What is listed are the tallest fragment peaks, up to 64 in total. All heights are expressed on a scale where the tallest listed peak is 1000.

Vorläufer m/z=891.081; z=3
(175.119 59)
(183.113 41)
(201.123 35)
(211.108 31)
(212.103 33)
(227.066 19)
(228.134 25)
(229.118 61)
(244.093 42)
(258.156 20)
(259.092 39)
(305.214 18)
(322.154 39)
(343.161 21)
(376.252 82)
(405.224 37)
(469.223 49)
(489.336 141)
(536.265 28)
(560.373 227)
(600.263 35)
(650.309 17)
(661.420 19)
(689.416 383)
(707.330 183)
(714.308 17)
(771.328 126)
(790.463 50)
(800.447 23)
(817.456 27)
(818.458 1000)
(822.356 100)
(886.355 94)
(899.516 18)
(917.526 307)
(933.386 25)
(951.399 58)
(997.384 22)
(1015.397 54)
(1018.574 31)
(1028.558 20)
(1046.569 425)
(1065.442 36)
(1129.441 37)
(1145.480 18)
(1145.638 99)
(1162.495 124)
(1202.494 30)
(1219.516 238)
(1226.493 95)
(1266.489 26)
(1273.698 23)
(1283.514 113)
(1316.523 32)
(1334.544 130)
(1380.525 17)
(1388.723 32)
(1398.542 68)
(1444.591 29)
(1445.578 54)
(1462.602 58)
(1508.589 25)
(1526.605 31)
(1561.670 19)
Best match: [+304.2071]-ALAEEVEVQDGPNEDGNMFM[+15.9949]R
Confidence: very strong, 99%
Close rivals: none found
PTMs: a TMTpro tag on the N-terminus and oxidation on M20 | Molecular formula: C105[13C]7H176N28[15N]2O41S2 | Monoisotopic mass: 2670.2226 Da | Intensity explained: 95% | From protein: Cytochrome c-1 (Cyc1, D3ZFQ8) | Organism: Rattus norvegicus | Precursor neutral mass: 2670.221 Da | Residues whose order the peaks leave open: none
Fragment ions: 175.119 is y1 | 201.123 is internal EV-CO | 211.108 is internal EV-H2O | 212.103 is internal PN | 228.134 is internal VQ | 229.118 is internal EV | 244.093 is internal QD | 258.156 is y2-CH4SO | 259.092 is internal EE | 305.214 is cleaved tag | 322.154 is y2 | 343.161 is internal VQD | 376.252 is b1 | 405.224 is y3-CH4SO | 469.223 is y3 | 489.336 is b2 | 536.265 is y4-CH4SO | 560.373 is b3 | 600.263 is y4 | 650.309 is y5-CH4SO | 661.420 is a4 | 689.416 is b4 | 707.330 is y6-CH4SO | 714.308 is y5 | 771.328 is y6 | 790.463 is a5 | 800.447 is b5-H2O | 818.458 is b5 | 822.356 is y7-CH4SO | 886.355 is y7 | 899.516 is b6-H2O | 917.526 is b6 | 951.399 is y8-CH4SO | 997.384 is y8-H2O | 1015.397 is y8 | 1018.574 is a7 | 1028.558 is b7-H2O | 1046.569 is b7 | 1065.442 is y9-CH4SO | 1129.441 is y9 | 1145.638 is b8 | 1162.495 is y10-CH4SO | 1219.516 is y11-CH4SO | 1226.493 is y10 | 1266.489 is y11-NH3 | 1273.698 is b9 | 1283.514 is y11 | 1334.544 is y12-CH4SO | 1380.525 is y12-H2O | 1388.723 is b10 | 1398.542 is y12 | 1462.602 is y13-CH4SO | 1508.589 is y13-H2O | 1526.605 is y13 | 1561.670 is y14-CH4SO

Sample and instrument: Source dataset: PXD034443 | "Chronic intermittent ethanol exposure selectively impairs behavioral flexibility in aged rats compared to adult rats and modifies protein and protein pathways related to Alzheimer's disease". The sample was taken from Rattus norvegicus. Conditions of this sample: material: hippocampus; time: aged (70 weeks old at start); tmt mix: ethanol gavage and water gavage rats; fraction: 8. Digestion of the proteins employed trypsin. Mass spectrometer used: Q Exactive HF.